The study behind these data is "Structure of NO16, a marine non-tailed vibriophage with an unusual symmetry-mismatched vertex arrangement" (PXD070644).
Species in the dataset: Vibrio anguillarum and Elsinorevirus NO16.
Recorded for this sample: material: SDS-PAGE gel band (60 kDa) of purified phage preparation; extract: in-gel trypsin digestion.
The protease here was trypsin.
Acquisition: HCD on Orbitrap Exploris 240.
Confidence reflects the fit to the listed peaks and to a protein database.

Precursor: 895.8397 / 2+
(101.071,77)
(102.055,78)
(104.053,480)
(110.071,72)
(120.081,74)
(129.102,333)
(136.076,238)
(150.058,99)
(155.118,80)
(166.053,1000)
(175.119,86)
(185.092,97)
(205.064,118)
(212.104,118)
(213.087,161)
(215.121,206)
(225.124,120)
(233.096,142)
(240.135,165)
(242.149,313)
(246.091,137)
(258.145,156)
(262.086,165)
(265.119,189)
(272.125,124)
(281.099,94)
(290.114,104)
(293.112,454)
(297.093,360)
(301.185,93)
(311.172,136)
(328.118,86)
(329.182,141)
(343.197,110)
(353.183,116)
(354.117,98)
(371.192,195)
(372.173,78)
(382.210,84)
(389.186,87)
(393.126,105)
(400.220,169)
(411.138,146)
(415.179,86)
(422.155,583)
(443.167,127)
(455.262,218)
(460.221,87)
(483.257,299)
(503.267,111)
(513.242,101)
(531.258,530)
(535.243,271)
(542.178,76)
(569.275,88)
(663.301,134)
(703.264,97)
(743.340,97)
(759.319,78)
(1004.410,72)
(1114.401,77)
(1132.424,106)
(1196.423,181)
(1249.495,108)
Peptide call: KEAAMPDM[+15.9949]GGMGGMGGMM[+15.9949] - likely, 80% / KEAAMPDMGGM[+15.9949]GGMGGMM[+15.9949] - unlikely, 15%
These differ only in where the modification sits.
Protein match: Chaperonin GroEL (groL, A0ABD4KMS5)
Observed mass: 1789.665 Da
Assigned peaks, taking the likeliest candidate: y1 (166.053); y2 (297.093); y3 (354.117); y4 (411.138); y5 (542.178); b2 (258.145); b3 (329.182); b4 (400.220); b5 (531.258); b7 (743.340); b10 (1004.410); b13 (1249.495); y2-CH4SO (233.096); y3-CH4SO (290.114); y4-H2O (393.126); y13-CH4SO (1196.423); b2-H2O (240.135); b3-H2O (311.172); b4-H2O (382.210); b5-H2O (513.242); a3 (301.185); a5 (503.267); internal GGM (246.091); internal M[+15.9949]GG (262.086); internal EAA (272.125); imm. E (102.055); imm. M (104.053)